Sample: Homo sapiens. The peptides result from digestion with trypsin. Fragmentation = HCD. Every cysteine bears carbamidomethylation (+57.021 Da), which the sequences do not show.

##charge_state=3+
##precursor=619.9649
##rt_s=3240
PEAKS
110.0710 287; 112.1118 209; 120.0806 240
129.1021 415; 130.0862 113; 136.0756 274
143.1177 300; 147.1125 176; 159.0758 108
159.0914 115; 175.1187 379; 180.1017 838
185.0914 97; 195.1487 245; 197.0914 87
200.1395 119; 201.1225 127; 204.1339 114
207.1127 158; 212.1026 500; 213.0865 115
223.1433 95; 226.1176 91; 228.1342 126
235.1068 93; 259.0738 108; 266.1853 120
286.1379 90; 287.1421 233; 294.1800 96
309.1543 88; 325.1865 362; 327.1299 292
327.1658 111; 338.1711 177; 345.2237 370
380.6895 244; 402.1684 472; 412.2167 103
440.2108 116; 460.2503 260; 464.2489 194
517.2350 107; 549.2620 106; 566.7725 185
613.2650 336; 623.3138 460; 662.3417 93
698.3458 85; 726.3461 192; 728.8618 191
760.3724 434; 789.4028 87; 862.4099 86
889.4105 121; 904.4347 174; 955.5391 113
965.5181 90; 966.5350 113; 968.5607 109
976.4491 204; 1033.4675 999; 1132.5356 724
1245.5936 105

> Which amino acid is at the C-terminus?
R = arginine.

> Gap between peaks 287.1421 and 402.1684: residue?
Spacing 115.0263 -> aspartate (D), residue mass 115.0269.

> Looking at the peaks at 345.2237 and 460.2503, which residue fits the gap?
Gap of 115.0266 observed, consistent with residue mass 115.0269 for aspartate (D).

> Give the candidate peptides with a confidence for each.
(ac)-IMDPNIVGSEHYDVAR
Match probability: 0.99

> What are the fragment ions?
y1 = 175.1187, y3 = 345.2237, y4 = 460.2503, y5 = 623.3138, y6 = 760.3724, y6 2+ = 380.6895, y7 = 889.4105, y8 = 976.4491, y9 = 1033.4675, y9 2+ = 517.2350, y10 = 1132.5356, y10 2+ = 566.7725, y13 2+ = 728.8618, b2 = 287.1421, b3 = 402.1684, b5 = 613.2650, b6 = 726.3461, int DP-CO = 185.0914, int NI-CO = 200.1395, int PN = 212.1026, int DP = 213.0865, int NI = 228.1342, int DVA = 286.1379, int PNI = 325.1865, int DPN = 327.1299, int DPNI = 440.2108, imm. H = 110.0710, imm. Y = 136.0756

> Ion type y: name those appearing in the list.
y1, y3, y4, y5, y6, y7, y8, y9, y10 and y13.

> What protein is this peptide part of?
ATP synthase F(1) complex subunit beta, mitochondrial (ATP5F1B, P06576), residues 407 to 422.